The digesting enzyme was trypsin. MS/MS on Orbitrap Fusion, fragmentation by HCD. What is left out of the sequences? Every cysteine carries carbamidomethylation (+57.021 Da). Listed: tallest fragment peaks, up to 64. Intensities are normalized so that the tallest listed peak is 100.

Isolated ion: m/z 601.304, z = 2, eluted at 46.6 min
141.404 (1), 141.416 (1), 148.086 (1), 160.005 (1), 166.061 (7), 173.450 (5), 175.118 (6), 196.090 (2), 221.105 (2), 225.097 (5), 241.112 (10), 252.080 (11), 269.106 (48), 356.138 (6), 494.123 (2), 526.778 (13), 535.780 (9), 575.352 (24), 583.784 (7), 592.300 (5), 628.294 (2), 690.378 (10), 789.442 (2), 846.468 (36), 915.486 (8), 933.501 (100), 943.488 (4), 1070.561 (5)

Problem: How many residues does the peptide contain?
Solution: The peptide has 11 residues.

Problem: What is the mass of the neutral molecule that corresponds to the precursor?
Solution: 1200.593 Da, where the mass equals 2 times (m/z − 1.00728).

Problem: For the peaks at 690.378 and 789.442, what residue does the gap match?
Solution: Measured gap 99.064 versus residue mass 99.068: a match to valine (V).

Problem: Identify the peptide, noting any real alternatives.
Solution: MHSGVDTSVLR
Confidence in the match: 99%
Lower-ranked matches: -

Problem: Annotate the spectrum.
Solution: {"y1": 175.118, "internal-HS": 225.097, "a2": 241.112, "b2": 269.106, "b3": 356.138, "y10-H2O(2+)": 526.778, "y10(2+)": 535.780, "y5": 575.352, "prec-H2O(2+)": 592.300, "y6": 690.378, "y7": 789.442, "y8": 846.468, "y9-H2O": 915.486, "y9": 933.501, "y10": 1070.561}